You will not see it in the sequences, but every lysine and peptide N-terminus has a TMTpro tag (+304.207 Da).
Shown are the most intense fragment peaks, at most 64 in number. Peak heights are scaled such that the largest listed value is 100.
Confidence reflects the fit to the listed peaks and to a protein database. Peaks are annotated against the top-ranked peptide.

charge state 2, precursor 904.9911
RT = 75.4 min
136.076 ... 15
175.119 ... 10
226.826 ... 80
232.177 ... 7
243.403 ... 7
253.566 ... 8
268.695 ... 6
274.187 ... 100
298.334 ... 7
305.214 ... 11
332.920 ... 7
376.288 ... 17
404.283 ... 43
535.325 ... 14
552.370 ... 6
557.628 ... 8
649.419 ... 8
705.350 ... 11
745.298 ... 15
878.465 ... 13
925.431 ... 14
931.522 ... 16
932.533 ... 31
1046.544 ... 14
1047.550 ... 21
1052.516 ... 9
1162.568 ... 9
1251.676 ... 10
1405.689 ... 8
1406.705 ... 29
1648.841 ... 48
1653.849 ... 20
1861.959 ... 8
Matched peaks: y1 (175.119) | y2 (274.187) | cleaved tag (305.214) | a1 (376.288) | b1 (404.283) | b2 (535.325) | b5 (878.465) | y9 (931.522) | y10 (1046.544) | b7 (1052.516) | y13 (1405.689)
Candidates, best first:
1. VMIDDSSVVIGDVR - confident, 99%
Modified residues: only the fixed ones | Chemical formula: C71[13C]7H134N18[15N]2O26S | Mass error: +0.1 ppm | Share of listed intensity explained: 40% | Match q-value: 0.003

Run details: Protease for the digest: trypsin. The peptides were measured on Orbitrap Fusion Lumos.